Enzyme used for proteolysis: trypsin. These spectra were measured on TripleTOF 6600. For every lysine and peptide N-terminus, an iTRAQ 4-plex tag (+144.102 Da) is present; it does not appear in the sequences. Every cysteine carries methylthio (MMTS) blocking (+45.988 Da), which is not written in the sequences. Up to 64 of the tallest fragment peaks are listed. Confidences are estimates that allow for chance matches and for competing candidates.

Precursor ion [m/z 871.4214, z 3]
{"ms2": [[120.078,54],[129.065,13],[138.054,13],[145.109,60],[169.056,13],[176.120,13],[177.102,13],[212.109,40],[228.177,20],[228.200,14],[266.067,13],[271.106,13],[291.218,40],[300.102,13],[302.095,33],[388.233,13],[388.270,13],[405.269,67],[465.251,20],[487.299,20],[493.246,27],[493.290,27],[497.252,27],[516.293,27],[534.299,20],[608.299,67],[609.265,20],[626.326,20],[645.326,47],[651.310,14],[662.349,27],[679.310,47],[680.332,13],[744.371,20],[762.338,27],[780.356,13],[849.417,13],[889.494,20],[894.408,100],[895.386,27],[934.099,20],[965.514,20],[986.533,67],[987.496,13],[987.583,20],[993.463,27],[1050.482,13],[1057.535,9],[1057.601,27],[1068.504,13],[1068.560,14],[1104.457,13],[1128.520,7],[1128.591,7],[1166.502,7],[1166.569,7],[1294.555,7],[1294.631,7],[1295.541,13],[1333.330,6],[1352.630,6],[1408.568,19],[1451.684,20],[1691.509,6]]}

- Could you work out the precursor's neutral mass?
  2611.242 Da, i.e. (m/z − 1.00728) × 3.

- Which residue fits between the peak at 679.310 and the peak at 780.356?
  Gap of 101.046 observed, consistent with residue mass 101.048 for threonine (T).

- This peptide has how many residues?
  Number of residues: 22.

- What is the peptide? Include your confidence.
  YGQDATNVGDEGGFAPNIQENK, firm

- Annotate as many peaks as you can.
  120.078 = immonium F | 145.109 = cleaved tag | 291.218 = y1 | 302.095 = int(GDE) | 388.233 = y5^2 | 405.269 = y2 | 465.251 = a3 | 493.246 = b3 | 516.293 = y3-H2O | 534.299 = y3 | 608.299 = b4 | 645.326 = y4-NH3 | 651.310 = y11-NH3^2 | 662.349 = y4 | 679.310 = b5 | 762.338 = b6-H2O | 780.356 = b6 | 889.494 = y6 | 894.408 = b7 | 986.533 = y7 | 993.463 = b8 | 1050.482 = b9 | 1057.601 = y8 | 1294.555 = b11 | 1408.568 = b13